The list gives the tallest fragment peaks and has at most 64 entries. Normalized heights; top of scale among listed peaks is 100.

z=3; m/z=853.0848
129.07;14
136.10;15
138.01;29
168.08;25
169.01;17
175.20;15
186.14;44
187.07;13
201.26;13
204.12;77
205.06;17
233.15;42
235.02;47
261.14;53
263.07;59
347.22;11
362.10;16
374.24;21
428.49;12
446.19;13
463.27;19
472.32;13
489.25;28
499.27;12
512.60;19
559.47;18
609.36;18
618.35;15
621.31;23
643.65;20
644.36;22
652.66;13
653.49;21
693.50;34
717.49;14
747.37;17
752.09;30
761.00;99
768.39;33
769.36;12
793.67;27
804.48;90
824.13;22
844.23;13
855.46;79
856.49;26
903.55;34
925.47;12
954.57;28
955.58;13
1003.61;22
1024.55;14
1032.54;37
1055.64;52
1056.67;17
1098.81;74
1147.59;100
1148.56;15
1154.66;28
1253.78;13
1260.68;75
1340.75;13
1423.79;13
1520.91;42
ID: DFVPGDHHVNVSVVTVSFSSSQGR
Match probability: 99%
Other candidates: none
Monoisotopic mass: 2556.2357 Da | Error: -1.2 ppm | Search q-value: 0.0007 | From protein: Isoform 10 of Myelin basic protein (Mbp, P04370-10) | Protein's organism: Mus musculus | Observed mass: 2556.233 Da | Order not shown by the fragments: D1-F2, P4-V11, S17-F18, S19-G23
Peak labels:
* 175.20 = y1
* 621.31 = y6
* 855.46 = y8
* 428.49 = y8^2+
* 954.57 = y9
* 1055.64 = y10
* 1154.66 = y11
* 1253.78 = y12
* 1340.75 = y13
* 1098.81 = y21^2+
* 263.07 = b2
* 362.10 = b3
* 609.36 = b11^2+
* 752.09 = b14^2+
* 618.35 = y12-H2O^2+
* 693.50 = b13-H2O^2+
* 793.67 = b15-H2O^2+
* 1003.61 = b19-H2O^2+
* 235.02 = a2
* 768.39 = y7 or b7
* 856.49 = y8 M+1
* 955.58 = y9 M+1
* 1056.67 = y10 M+1

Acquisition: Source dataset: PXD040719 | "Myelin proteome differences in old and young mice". Source species: Mus musculus. Experimental condition: strain: C57BL/6J; material: sciatic nerve myelin fraction (pooled nerves); extract: myelin isolated by sucrose gradient ultracentrifugation. Protease: trypsin. Spectra were recorded on Orbitrap Fusion Lumos using HCD fragmentation. Fragment tolerance: 0.5 m/z.